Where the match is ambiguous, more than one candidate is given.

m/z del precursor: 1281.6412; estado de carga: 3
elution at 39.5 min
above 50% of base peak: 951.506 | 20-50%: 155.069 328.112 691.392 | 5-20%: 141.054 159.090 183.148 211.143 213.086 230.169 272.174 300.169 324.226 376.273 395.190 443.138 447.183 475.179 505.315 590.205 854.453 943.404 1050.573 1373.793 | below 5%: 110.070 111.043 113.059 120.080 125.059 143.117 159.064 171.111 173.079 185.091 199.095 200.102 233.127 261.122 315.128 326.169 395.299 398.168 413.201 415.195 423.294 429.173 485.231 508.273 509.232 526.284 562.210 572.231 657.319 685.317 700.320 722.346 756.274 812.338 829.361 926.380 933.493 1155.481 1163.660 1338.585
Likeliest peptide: AVAQDNTENPDLSIIWIDPDDFPLLVPYWEK[TMT6plex], highly likely
Mods: a TMT 6/10/11-plex tag on K31
Formula: C176[13C]4H265N38[15N]O54
Explained intensity: 80%
Bonds covered: 14 of 30
Observed mass: 3841.902 Da
Fragment ions: immonium F = 120.080; a2 = 143.117; immonium W = 159.090; b2 = 171.111; internal-PL-28 = 183.148; internal-PD-28 = 185.091; internal-AQ = 200.102; internal-PL = 211.143; internal-PD = 213.086; whole tag = 230.169; internal-PY-28 = 233.127; internal-PY = 261.122; internal-IW-28 = 272.174; internal-IW = 300.169; internal-AQD = 315.128; internal-PLL = 324.226; internal-PDL = 326.169; internal-DPD = 328.112; y1 = 376.273; internal-PDLS = 413.201; internal-WID = 415.195; internal-PLLV = 423.294; internal-AQDN = 429.173; internal-DPDD = 443.138; internal-PDDF = 475.179; b5 = 485.231; y2 = 505.315; internal-PDLSI = 526.284; internal-PDDFP = 572.231; internal-PDDFPL = 685.317; y3 = 691.392; b7 = 700.320; b8-17 = 812.338; b8 = 829.361; y4 = 854.453; b9-17 = 926.380; y5-18 = 933.493; b9 = 943.404; y5 = 951.506; y6 = 1050.573; b11 = 1155.481; y7 = 1163.660; y9 = 1373.793

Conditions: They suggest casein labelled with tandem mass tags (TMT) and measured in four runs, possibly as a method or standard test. The protease used was trypsin. Ions fragmented via HCD.